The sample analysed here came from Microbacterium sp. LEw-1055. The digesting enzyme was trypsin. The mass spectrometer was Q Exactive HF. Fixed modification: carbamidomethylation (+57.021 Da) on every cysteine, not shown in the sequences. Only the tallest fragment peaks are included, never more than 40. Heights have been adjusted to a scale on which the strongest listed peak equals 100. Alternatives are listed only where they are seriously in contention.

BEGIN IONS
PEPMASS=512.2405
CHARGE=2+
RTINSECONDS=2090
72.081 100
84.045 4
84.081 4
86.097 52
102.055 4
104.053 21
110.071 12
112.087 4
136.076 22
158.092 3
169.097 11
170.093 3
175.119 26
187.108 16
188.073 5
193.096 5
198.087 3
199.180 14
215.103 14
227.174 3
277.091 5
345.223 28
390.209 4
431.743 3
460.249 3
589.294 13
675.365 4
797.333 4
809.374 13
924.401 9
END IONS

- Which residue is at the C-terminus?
  That is arginine (R).

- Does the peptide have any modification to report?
  No reportable modification.

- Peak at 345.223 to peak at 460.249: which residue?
  That is a gap of 115.026, so it matches aspartate (D) (residue mass 115.027).

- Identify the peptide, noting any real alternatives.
  VDGYEDGLR
Assignment confidence: 99%
Alternative assignments: none

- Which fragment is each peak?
  175.119 is y1, 345.223 is y3, 460.249 is y4, 589.294 is y5, 809.374 is y7, 924.401 is y8, 215.103 is b2, 158.092 is y1-17, 187.108 is a2, 72.081 is imm V, 84.045 is imm E-18, 86.097 is imm L/I, 102.055 is imm E, 112.087 is imm R-17, 136.076 is imm Y

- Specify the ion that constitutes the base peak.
  Ion imm V is the peak at m/z 72.081: the immonium ion of valine.

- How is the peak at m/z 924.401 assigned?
  The ion y8 gives the peak at m/z 924.401; it corresponds to the last 8 residues (DGYEDGLR), charge 1+.

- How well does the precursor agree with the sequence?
  Compared with the calculated m/z (512.2407), the error amounts to -0.4 ppm.